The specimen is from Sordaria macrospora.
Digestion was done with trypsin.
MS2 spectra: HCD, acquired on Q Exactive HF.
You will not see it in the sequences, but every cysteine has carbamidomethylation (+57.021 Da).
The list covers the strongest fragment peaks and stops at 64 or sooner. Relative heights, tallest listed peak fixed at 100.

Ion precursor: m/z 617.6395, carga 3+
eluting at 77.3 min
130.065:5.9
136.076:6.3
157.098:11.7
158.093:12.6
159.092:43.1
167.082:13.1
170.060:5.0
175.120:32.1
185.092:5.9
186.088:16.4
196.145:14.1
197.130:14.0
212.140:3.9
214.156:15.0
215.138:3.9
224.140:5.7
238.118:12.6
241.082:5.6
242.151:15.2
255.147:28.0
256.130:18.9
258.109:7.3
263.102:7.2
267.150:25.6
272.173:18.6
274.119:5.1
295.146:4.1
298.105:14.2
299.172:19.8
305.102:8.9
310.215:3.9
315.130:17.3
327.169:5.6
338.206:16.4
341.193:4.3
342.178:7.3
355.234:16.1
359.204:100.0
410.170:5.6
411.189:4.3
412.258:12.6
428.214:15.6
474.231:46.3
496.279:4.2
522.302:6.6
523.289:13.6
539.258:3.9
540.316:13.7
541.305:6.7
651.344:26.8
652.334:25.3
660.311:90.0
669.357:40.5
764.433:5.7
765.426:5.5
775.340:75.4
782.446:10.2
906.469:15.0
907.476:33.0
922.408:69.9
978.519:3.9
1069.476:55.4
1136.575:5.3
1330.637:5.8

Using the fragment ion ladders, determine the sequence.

The precursor's neutral mass is 1849.897 Da, given m/z 617.6395 and charge 3+.

Reading the y ions from the C-terminus, with water plus a proton (19.018) as the start:
y1 175.120: +156.102 = R
y2 272.173: +97.053 = P
y3 359.204: +87.031 = S
y4 474.231: +115.027 = D
y5 660.311: +186.080 = W
y6 775.340: +115.029 = D
y7 922.408: +147.068 = F
y8 1069.476: +147.068 = F
MH+ - last y ion: 781.43 = a stretch of undetermined residues

b ladder, starting at 1.007 for a proton, read from the N-terminus:
b2 242.151: +241.144 = maybe L/I + Q; order not shown
b3 355.234: +113.083 = L/I
b4 412.258: +57.024 = G
b5 540.316: +128.058 = Q
b6 669.357: +129.041 = E
b7 782.446: +113.089 = L/I

Combined: [241.144 Da]LGQELFFDWDSPR. These steps give only the mass of each gap. Mass does not tell L from I, so L stands for either.

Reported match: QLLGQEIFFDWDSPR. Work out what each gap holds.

QL weighs 241.143, for the gap of 241.144.
Total: 1849.900 Da calculated, 1849.897 Da from the precursor.

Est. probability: 0.99
Ion assignments:
175.120	y1
272.173	y2
359.204	y3
474.231	y4
660.311	y5
775.340	y6
922.408	y7
1069.476	y8
242.151	b2
355.234	b3
412.258	b4
540.316	b5
669.357	b6
782.446	b7
158.093	y1-NH3
255.147	y2-NH3
341.193	y3-H2O
342.178	y3-NH3
224.140	b2-H2O
338.206	b3-NH3
522.302	b5-H2O
523.289	b5-NH3
651.344	b6-H2O
652.334	b6-NH3
764.433	b7-H2O
765.426	b7-NH3
214.156	a2
157.098	int. SP-CO
167.082	int. SP-H2O
185.092	int. SP
186.088	int. GQ
258.109	int. QE
263.102	int. FD
267.150	int. FF-CO
295.146	int. FF
299.172	int. LGQ
315.130	int. GQE
410.170	int. FFD
428.214	int. LGQE
159.092	imm. W